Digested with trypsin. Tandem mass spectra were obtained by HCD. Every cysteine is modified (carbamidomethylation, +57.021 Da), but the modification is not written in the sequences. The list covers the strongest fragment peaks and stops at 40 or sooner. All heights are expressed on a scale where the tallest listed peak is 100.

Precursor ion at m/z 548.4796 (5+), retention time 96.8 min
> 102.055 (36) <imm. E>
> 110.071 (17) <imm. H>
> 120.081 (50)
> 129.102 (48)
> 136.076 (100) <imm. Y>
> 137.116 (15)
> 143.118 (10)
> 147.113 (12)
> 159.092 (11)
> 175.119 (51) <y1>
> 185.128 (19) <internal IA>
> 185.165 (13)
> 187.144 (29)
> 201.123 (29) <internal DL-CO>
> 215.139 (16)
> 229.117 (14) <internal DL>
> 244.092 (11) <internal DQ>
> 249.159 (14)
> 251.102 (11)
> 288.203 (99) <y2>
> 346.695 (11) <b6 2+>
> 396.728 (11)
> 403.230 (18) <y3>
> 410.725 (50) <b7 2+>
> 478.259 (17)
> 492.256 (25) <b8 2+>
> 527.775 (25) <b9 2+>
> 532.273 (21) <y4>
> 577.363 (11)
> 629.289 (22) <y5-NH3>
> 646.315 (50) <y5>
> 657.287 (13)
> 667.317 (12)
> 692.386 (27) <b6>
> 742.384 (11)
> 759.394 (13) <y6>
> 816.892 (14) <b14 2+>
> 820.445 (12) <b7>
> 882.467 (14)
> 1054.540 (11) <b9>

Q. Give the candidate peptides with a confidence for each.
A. LLRGHDQYAYDGKDYIALNEDLR, probability 99%

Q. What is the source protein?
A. HLA class I histocompatibility antigen, B alpha chain (HLA-B, P01889), residues 133 to 155.

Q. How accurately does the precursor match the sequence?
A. +5.7 ppm, based on a calculated m/z of 548.4765.

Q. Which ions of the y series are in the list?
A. y1, y2, y3, y4, y5 and y6.